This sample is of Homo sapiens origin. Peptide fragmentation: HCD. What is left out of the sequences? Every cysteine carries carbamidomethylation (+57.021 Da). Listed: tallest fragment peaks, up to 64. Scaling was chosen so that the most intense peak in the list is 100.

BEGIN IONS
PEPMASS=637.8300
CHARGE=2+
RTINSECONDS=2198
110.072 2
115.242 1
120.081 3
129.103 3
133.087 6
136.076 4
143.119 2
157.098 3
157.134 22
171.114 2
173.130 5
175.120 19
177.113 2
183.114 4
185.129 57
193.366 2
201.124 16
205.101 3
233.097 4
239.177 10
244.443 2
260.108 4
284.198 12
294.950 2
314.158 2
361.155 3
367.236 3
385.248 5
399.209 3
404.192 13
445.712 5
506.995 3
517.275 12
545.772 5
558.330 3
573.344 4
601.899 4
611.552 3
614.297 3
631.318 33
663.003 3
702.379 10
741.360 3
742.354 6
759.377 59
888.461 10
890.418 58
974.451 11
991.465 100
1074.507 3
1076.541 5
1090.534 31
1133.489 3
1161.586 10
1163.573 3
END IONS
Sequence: (+42.01)-KLTMQNLNDR
Confidence: 50%
Not ruled out: (+42.01)-KITMQNLNDR, 50%
Leucine and isoleucine cannot be told apart here.
Precursor neutral mass: 1273.645 Da
Marked peaks under the best match: y1 +R 175.120 | y3 +ND 404.192 | y4 +L 517.275 | y5 +N 631.318 | y6 +Q 759.377 | y7 +M 890.418 | y7^2 445.712 | y8 +T 991.465 | b1 +(+42.01)-K 171.114 | b2 +L 284.198 | b3 +T 385.248 | y5-17 614.297 | y6-17 742.354 | b3-18 367.236 | b6-17 741.360 | a1 143.119 | internal-TM-28 205.101 | internal-TM 233.097 | internal-MQ 260.108 | internal-TMQ 361.155